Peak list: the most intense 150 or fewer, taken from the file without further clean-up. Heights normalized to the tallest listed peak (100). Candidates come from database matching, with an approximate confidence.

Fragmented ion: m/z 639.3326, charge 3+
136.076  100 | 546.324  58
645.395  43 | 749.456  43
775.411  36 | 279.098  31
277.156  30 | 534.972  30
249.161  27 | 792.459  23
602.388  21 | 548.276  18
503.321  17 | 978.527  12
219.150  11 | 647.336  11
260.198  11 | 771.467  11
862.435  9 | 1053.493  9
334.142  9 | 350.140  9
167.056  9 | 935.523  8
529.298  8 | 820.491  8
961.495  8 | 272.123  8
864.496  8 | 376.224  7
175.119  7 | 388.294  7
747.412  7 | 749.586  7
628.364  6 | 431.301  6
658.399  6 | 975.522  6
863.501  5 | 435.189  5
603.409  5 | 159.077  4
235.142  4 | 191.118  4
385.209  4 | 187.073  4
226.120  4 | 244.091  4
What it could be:
- LYVQDGVYDAFVDK[+43.0058]LK: strong, 90%
Modifications: carbamylation on K14 | Precursor error: +1.7 ppm | Bonds covered: 10 of 15 | Taxon: Pseudomonas aeruginosa | Order not fixed by the main ion series: L1-Y2, Q4-V7, L15-K16
Fragment matches: 260.20 is y2, 431.30 is y3, 546.32 is y4, 645.40 is y5, 792.46 is y6, 863.50 is y7, 978.53 is y8, 277.16 is b2, 376.22 is b3, 775.41 is b7, 1053.49 is b9, 529.30 is y4-NH3, 628.36 is y5-NH3, 961.50 is y8-NH3, 249.16 is a2, 159.08 is int(DA-CO), 187.07 is int(DA), 244.09 is int(QD), 272.12 is int(DGV), 279.10 is int(YD), 334.14 is int(DAF), 435.19 is int(DGVY), 136.08 is imm(Y)

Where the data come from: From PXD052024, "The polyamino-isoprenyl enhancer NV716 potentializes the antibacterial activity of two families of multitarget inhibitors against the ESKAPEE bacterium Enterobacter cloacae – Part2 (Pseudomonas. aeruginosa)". The sample was prepared from Pseudomonas aeruginosa BWHPSA046. Experimental condition: strain: PAO1; material: total cell lysate; extract: streptavidin enrichment of desthiobiotin-clicked proteins. Digestion of the proteins employed trypsin. The spectra were recorded on Q Exactive Plus. Fragment m/z values are singly charged equivalents where a charge could be assigned, and as recorded otherwise.